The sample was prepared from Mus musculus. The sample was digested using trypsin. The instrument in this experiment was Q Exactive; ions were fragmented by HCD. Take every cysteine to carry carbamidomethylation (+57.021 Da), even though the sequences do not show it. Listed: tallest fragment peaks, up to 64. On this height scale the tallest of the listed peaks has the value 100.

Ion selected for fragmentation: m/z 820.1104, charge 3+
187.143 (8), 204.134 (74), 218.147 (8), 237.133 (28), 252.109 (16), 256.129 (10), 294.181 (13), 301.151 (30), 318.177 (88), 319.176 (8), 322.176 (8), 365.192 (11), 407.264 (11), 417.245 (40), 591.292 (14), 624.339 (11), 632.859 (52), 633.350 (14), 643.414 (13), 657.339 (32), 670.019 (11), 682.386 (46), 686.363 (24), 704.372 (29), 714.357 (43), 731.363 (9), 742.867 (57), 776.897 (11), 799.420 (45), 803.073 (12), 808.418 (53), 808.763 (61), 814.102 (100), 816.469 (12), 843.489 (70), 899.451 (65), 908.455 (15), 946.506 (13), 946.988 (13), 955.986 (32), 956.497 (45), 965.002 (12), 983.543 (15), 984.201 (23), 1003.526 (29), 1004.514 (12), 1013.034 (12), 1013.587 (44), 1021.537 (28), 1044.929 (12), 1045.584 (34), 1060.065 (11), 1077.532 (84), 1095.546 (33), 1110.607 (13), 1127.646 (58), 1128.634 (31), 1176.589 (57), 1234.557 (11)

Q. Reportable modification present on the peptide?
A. No, none to report.

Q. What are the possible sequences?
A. EPLLNHLYDVHNGIAELLVNGK (very strong, 99%)

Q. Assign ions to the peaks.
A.
- 204.13: y2
- 237.13: int. VH
- 252.11: int. NH
- 301.15: y3-17
- 318.18: y3
- 322.18: b3-18
- 365.19: int. LNH
- 417.25: y4
- 624.34: y12-17(2+)
- 632.86: y12(2+)
- 643.41: y6
- 657.34: b11-18(2+)
- 682.39: y13(2+)
- 686.36: b6-18
- 704.37: b6
- 714.36: b12-18(2+)
- 742.87: b13-18(2+)
- 799.42: b14-18(2+)
- 808.42: b14(2+)
- 814.10: p-18(3+)
- 843.49: y8
- 899.45: b16-18(2+)
- 908.46: b16(2+)
- 946.51: y17(2+)
- 955.99: b17-18(2+)
- 965.00: b17(2+)
- 1003.53: y18(2+)
- 1013.03: b18-17(2+)
- 1013.59: y10
- 1021.54: b18(2+)
- 1060.07: y19(2+)
- 1077.53: b9-18
- 1095.55: b9
- 1110.61: y11-17
- 1127.65: y11
- 1176.59: b10-18

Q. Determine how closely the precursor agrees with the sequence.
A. Taking 820.1078 as the calculated m/z, the error equals +3.2 ppm.

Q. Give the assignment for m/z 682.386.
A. m/z 682.386 is due to y13(2+), that is, the last 13 residues (VHNGIAELLVNGK), charge 2+.

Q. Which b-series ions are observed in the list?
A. b6, b9, b14, b16, b17 and b18.

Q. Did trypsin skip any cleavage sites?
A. It has none.